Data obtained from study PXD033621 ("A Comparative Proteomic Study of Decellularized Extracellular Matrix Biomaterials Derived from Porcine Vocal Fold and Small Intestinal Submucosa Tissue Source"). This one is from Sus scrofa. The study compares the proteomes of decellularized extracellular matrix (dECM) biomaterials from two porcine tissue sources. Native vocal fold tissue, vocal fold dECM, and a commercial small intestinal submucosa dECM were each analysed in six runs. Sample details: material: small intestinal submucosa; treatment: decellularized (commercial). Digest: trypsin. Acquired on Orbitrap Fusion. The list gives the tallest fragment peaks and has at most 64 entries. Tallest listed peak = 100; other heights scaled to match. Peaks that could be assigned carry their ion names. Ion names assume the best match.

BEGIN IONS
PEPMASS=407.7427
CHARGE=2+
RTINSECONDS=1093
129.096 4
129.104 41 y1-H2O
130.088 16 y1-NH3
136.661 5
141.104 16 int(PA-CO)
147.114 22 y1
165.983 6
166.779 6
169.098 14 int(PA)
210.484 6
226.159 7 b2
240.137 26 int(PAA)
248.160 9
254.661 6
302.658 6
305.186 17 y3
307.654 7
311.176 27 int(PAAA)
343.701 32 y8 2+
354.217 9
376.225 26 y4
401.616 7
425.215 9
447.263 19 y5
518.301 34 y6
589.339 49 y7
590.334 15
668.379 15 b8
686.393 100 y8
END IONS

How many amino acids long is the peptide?
Residues: 9.

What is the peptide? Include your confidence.
KPAAAAGTK
Reliability: 99%
Next best: none in contention

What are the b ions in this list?
b2 and b8.

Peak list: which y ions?
y1, y3, y4, y5, y6, y7 and y8.